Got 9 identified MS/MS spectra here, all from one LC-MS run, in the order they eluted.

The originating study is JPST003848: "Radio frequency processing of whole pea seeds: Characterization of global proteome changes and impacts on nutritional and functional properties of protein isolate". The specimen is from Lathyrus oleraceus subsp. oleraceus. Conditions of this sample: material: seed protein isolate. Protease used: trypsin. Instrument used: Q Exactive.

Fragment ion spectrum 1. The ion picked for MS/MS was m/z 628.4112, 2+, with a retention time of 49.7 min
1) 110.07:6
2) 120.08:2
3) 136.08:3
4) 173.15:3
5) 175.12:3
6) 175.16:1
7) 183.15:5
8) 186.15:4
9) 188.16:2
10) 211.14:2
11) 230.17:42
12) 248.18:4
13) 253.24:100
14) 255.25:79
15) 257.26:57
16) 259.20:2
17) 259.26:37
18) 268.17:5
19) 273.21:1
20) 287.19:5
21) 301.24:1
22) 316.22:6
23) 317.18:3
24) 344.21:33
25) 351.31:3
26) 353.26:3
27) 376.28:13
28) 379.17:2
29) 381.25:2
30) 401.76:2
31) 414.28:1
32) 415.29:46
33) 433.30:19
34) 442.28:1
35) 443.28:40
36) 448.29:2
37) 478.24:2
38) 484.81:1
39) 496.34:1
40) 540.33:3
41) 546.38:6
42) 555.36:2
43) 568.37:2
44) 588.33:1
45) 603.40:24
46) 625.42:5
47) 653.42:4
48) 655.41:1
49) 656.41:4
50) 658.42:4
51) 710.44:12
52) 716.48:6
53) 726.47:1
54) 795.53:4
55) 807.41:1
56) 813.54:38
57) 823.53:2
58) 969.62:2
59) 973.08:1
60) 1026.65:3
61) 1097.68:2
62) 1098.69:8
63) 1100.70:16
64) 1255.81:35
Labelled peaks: 376.28 y1; 433.30 y2; 546.38 y3; 603.40 y4; 716.48 y5; 813.54 y6; 969.62 y8; 287.19 b1; 344.21 b2; 443.28 b3; 540.33 b4; 653.42 b5; 710.44 b6; 823.53 b7; 259.20 a1; 316.22 a2; 415.29 a3; 625.42 a5; 795.53 a7; 1255.81 p; 268.17 internal-PIG; 381.25 internal-PIGI; 230.17 whole tag
Candidate peptides:
1. [TMT6plex]-GGVPIGIGK[TMT6plex] (prob. 99%)
Monoisotopic mass: 1254.8066 Da

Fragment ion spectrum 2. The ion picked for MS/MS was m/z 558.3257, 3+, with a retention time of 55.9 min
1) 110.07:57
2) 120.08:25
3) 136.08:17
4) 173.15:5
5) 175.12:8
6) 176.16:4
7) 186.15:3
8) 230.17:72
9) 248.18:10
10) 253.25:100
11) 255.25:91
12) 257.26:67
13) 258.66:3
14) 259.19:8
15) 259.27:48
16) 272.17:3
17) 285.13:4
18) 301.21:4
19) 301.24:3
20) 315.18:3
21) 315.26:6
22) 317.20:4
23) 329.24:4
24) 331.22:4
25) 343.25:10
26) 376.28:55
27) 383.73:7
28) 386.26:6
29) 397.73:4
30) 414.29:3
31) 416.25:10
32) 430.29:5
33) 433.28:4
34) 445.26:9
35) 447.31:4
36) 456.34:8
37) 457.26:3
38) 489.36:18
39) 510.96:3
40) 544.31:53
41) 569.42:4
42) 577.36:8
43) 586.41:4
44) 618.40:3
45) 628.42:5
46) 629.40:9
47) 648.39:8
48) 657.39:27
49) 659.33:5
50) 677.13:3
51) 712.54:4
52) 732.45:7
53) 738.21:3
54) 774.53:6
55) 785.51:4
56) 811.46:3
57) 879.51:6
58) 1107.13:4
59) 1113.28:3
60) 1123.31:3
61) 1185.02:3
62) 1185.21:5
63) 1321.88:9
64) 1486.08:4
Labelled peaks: 376.28 y1; 489.36 y2; 618.40 y3; 732.45 y4; 879.51 y5; 416.25 b1; 544.31 b2; 657.39 b3; 397.73 b4²⁺; 629.40 a3; 110.07 Imm-H; 120.08 Imm-F; 230.17 whole tag
Candidate peptides:
1. [TMT6plex]-WQLHFNEIK[TMT6plex] (prob. 99%)
Monoisotopic mass: 1671.9503 Da

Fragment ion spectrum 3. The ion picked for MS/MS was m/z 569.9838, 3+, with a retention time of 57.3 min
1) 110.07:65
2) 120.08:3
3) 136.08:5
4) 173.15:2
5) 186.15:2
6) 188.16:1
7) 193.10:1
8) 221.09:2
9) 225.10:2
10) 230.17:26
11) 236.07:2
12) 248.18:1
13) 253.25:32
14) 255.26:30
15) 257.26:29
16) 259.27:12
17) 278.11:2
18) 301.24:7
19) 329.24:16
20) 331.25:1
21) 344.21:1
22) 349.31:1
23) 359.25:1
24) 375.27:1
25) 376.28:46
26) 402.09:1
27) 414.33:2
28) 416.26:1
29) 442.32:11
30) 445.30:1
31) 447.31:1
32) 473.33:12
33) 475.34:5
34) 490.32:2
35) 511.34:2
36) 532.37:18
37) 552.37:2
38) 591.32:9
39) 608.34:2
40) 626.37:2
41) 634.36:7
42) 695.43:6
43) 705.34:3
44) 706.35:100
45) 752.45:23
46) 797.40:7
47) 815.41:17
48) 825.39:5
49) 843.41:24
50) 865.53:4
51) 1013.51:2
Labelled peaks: 376.28 y1; 475.34 y2; 532.37 y3; 695.43 y4; 752.45 y5; 865.53 y6; 329.24 b1; 442.32 b2; 591.32 b3; 706.35 b4; 843.41 b5; 1013.51 b7; 359.25 y1-NH3; 825.39 b5-H2O; 301.24 a1; 414.33 a2; 815.41 a5; 193.10 internal-GY-CO; 221.09 internal-GY; 278.11 internal-GYG; 402.09 internal-C[+45.9877]DH; 110.07 Imm-H; 136.08 Imm-Y; 230.17 whole tag
Candidate peptides:
1. [+229.1629]-VIC[+45.9877]DHLGYGVK[+229.1629] (prob. 90%)
Source protein: Probable UDP-arabinopyranose mutase 1 (UPTG, O04300)

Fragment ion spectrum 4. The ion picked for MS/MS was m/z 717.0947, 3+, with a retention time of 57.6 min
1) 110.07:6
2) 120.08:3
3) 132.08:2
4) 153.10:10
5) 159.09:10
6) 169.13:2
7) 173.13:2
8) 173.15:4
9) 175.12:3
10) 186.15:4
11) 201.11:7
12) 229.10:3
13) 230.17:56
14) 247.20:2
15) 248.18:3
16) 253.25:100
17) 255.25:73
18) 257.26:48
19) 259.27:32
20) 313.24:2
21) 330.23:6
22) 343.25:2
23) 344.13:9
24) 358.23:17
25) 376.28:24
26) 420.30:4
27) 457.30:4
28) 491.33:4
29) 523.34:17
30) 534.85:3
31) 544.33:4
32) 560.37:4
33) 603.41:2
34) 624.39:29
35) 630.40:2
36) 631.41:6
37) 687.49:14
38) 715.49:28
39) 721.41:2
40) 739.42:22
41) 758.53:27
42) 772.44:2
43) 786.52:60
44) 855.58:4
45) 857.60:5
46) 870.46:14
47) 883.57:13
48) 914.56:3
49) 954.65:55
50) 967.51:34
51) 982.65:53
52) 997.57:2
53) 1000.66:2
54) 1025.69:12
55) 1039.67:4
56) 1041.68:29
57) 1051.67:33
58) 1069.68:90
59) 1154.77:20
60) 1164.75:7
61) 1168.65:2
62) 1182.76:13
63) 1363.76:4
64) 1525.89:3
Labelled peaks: 376.28 y1; 523.34 y2; 624.39 y3; 739.42 y4; 870.46 y5; 967.51 y6; 1363.76 y10; 358.23 b1; 715.49 b2; 786.52 b3; 883.57 b4; 982.65 b5; 1069.68 b6; 1182.76 b7; 1525.89 b10; 721.41 y4-H2O; 1051.67 b6-H2O; 1164.75 b7-H2O; 631.41 b8-H2O²⁺; 330.23 a1; 687.49 a2; 758.53 a3; 855.58 a4; 954.65 a5; 1041.68 a6; 1154.77 a7; 201.11 internal-PM-CO; 229.10 internal-PM; 344.13 internal-PMD; 120.08 Imm-F; 230.17 whole tag
Candidate peptides:
1. [TMT6plex]-QK[TMT6plex]APVSLPMDTFK[TMT6plex] (prob. 99%)
Monoisotopic mass: 2148.2585 Da
Source protein: Aminoaldehyde dehydrogenase 2, peroxisomal (AMADH2, Q93YB2)

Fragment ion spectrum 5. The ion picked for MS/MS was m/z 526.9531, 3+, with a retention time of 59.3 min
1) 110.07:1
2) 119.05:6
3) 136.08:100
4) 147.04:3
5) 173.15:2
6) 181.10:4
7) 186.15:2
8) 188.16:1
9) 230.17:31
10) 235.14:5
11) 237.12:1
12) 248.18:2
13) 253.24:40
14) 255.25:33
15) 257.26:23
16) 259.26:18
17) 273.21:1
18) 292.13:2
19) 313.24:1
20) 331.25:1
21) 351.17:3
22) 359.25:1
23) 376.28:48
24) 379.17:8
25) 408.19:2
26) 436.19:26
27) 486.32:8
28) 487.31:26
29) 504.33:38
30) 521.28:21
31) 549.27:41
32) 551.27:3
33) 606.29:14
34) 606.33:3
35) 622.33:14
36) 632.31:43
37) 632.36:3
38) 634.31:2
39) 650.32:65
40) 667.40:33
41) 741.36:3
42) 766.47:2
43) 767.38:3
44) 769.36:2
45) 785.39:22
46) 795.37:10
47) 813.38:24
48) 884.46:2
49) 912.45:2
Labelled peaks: 376.28 y1; 504.33 y2; 667.40 y3; 766.47 y4; 379.17 b1; 436.19 b2; 549.27 b3; 650.32 b4; 813.38 b5; 912.45 b6; 359.25 y1-NH3; 486.32 y2-H2O; 487.31 y2-NH3; 632.31 b4-H2O; 795.37 b5-H2O; 351.17 a1; 408.19 a2; 622.33 a4; 785.39 a5; 884.46 a6; 521.28 p-NH3³⁺; 292.13 internal-YQ; 136.08 Imm-Y; 230.17 whole tag
Candidate peptides:
1. [+229.1629]-C[+45.9877]GLTYVYQK[+229.1629] (prob. 90%)

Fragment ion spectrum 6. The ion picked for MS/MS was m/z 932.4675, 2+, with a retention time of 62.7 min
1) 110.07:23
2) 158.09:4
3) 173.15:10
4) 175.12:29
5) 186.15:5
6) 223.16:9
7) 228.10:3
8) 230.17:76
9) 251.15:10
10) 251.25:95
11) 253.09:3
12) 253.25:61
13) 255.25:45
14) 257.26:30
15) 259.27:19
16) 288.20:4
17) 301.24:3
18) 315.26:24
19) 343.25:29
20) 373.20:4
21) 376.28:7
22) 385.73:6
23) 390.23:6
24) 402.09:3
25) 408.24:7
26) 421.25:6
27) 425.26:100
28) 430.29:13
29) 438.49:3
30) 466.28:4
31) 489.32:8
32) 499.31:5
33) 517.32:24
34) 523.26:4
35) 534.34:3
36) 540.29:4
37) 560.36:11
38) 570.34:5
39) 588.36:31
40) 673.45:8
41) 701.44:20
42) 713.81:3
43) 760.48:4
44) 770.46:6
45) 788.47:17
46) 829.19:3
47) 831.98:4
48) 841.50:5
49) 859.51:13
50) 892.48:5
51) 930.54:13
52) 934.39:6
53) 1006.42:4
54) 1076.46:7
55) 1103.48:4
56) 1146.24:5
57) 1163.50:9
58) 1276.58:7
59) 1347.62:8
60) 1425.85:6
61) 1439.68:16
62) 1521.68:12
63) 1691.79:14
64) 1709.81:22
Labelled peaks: 175.12 y1; 288.20 y2; 425.26 y3; 540.29 y4; 934.39 y8; 1076.46 y10; 1163.50 y11; 1276.58 y12; 1347.62 y13; 1521.68 y15; 343.25 b1; 430.29 b2; 517.32 b3; 588.36 b4; 701.44 b5; 788.47 b6; 859.51 b7; 930.54 b8; 1439.68 b13; 158.09 y1-NH3; 408.24 y3-NH3; 523.26 y4-NH3; 499.31 b3-H2O; 570.34 b4-H2O; 770.46 b6-H2O; 841.50 b7-H2O; 315.26 a1; 489.32 a3; 560.36 a4; 673.45 a5; 760.48 a6; 223.16 internal-HI-CO; 251.15 internal-HI; 253.09 internal-DH; 402.09 internal-C[+45.9877]DH; 110.07 Imm-H; 230.17 whole tag
Candidate peptides:
1. [+229.1629]-LSSALSAASSAC[+45.9877]DHIR (prob. 90%)

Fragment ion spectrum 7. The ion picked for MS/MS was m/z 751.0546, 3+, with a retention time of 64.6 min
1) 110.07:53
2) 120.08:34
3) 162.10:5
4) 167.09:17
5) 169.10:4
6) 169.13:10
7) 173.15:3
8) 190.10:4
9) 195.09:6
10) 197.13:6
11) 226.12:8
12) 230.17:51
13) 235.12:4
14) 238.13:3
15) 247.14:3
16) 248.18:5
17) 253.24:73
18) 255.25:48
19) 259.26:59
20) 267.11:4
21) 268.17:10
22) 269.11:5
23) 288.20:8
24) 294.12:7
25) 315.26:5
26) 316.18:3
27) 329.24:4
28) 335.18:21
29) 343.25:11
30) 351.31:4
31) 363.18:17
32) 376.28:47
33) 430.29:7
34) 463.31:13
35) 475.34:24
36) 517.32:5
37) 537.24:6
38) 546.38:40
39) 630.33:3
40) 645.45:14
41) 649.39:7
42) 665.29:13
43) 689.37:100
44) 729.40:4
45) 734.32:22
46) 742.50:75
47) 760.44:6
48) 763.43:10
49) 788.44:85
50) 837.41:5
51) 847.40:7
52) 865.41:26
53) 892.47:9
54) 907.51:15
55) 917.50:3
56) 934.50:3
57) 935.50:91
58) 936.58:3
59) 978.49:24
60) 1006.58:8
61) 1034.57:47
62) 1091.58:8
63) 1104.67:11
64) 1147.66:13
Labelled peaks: 376.28 y1; 463.31 y2; 649.39 y3; 763.43 y4; 892.47 y5; 537.24 b3; 665.29 b4; 865.41 b6; 978.49 b7; 1091.58 b8; 734.32 b5-H2O; 847.40 b6-H2O; 837.41 a6; 110.07 Imm-H; 230.17 whole tag
Candidate peptides:
1. [+229.1629]-C[+45.9877]SAQSLLIMHENWSK[+229.1629] (prob. 90%)
Source protein: Aldehyde dehydrogenase domain-containing protein (KIW84_041706, A0A9D5ASE6)
Likely also present: [TMT6plex]-LSSGDVFVIPAGHPVAVK[TMT6plex] [z=3] - 430.29 b2; 475.34 y2; 517.32 b3; 546.38 y3; 645.45 y4; 689.37 b5; 742.50 y5; 788.44 b6; 935.50 b7; 936.58 y7; 1034.57 b8; 1104.67 y9; 1147.66 b9

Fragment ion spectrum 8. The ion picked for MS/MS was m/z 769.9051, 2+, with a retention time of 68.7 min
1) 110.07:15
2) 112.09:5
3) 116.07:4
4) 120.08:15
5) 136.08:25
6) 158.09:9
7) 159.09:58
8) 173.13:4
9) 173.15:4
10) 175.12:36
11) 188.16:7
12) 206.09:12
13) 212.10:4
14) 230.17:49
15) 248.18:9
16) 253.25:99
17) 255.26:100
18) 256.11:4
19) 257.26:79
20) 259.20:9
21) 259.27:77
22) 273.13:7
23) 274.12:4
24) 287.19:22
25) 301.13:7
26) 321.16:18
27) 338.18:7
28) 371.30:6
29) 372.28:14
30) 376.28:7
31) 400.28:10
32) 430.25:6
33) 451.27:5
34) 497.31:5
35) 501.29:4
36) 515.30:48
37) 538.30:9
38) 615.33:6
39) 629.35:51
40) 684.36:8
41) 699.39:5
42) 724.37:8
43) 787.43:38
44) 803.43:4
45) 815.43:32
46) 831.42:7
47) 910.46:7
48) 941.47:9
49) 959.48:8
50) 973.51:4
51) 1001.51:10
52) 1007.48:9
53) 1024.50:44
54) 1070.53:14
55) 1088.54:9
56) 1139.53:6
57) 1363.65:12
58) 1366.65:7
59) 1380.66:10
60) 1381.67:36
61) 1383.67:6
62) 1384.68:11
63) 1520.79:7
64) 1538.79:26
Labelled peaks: 175.12 y1; 338.18 y2; 451.27 y3; 538.30 y4; 724.37 y5; 910.46 y6; 1024.50 y7; 1139.53 y8; 287.19 b1; 400.28 b2; 515.30 b3; 629.35 b4; 815.43 b5; 1001.51 b6; 1088.54 b7; 158.09 y1-NH3; 321.16 y2-NH3; 1007.48 y7-NH3; 1070.53 b7-H2O; 259.20 a1; 372.28 a2; 787.43 a5; 973.51 a6; 1538.79 p; 112.09 Imm-R-NH3; 136.08 Imm-Y; 159.09 Imm-W; 230.17 whole tag
Candidate peptides:
1. [TMT6plex]-GIDNWWSIYR (prob. 99%)
Monoisotopic mass: 1537.7881 Da
Source protein: DPP6 N-terminal domain-like protein (KIW84_052592, A0A9D4WS58)

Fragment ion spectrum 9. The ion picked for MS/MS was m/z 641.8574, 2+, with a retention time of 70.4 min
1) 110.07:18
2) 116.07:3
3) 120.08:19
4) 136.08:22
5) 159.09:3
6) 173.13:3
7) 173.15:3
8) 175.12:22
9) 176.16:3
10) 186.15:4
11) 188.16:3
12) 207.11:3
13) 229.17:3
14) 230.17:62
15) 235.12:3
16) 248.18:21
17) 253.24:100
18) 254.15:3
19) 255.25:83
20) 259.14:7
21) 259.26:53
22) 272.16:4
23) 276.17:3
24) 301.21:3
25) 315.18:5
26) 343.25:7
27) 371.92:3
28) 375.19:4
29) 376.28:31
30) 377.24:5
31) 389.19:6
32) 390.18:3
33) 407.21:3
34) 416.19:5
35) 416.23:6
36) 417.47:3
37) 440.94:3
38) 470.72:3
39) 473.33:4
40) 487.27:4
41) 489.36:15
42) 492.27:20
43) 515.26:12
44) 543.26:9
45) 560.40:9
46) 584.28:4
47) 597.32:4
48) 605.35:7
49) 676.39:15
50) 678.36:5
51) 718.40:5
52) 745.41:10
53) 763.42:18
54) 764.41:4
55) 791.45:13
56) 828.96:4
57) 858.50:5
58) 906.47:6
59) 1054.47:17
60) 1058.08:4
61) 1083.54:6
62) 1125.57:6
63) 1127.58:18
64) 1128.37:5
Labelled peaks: 175.12 y1; 276.17 y2; 407.21 y3; 678.36 y6; 791.45 y7; 906.47 y8; 377.24 b1; 492.27 b2; 605.35 b3; 676.39 b4; 763.42 b5; 259.14 y2-NH3; 390.18 y3-NH3; 745.41 b5-H2O; 858.50 b6-H2O; 254.15 internal-LAS-H2O; 272.16 internal-LAS; 120.08 Imm-F; 230.17 whole tag
Candidate peptides:
1. [TMT6plex]-FDLASIMTR (prob. 99%)
Monoisotopic mass: 1281.6954 Da